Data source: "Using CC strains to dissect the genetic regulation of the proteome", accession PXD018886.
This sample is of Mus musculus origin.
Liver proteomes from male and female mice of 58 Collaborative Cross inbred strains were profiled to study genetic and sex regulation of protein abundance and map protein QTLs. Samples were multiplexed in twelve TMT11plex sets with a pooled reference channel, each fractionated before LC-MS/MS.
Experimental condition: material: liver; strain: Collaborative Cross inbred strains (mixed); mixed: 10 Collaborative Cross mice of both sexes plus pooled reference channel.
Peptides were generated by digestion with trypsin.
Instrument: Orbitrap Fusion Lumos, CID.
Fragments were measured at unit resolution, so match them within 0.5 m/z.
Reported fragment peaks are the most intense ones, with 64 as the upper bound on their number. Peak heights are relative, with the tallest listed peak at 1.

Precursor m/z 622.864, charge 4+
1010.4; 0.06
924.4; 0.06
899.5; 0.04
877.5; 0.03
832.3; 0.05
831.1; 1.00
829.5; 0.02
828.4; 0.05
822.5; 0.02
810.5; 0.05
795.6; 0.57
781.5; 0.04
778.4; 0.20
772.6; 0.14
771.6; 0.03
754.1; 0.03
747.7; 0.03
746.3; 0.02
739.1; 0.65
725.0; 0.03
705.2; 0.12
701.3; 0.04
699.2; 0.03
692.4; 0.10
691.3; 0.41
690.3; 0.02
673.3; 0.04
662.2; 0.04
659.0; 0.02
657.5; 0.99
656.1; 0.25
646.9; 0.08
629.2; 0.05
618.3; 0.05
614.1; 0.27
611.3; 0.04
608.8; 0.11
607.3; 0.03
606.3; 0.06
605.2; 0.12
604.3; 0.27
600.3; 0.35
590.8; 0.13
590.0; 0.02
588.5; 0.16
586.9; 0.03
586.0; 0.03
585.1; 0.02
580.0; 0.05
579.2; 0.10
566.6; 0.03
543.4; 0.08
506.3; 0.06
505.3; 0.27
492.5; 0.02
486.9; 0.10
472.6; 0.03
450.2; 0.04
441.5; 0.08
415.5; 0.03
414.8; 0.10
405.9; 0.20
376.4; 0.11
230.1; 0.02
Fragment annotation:
mz,ion
831.1,b(10)²⁺
657.5,b(7)²⁺
739.1,b(8)²⁺
795.6,b(9)²⁺
691.3,y(4)
600.3,b(11)³⁺ or b(6)²⁺
505.3,y(2)
604.3,y(3)
588.5,y(8)²⁺
705.2,b(14)³⁺
605.2,y(3) 13C
376.4,y(1)
486.9,b(4)²⁺
579.2,y(8)-H2O²⁺
414.8,y(5)²⁺
692.4,y(4) 13C
506.3,y(2) 13C
828.4,y(5)
810.5,y(5)-H2O
829.5,y(5) 13C
Matches:
- [+229.1629]-K[+229.1629]QQELLDYIAHSVEK[+229.1629] (confidence 0.99)
Elemental formula: C104[13C]12H189N24[15N]3O32; Calculated mass: 2487.4306 Da; Backbone bonds with an ion: 9 of 14; Organism: Mus musculus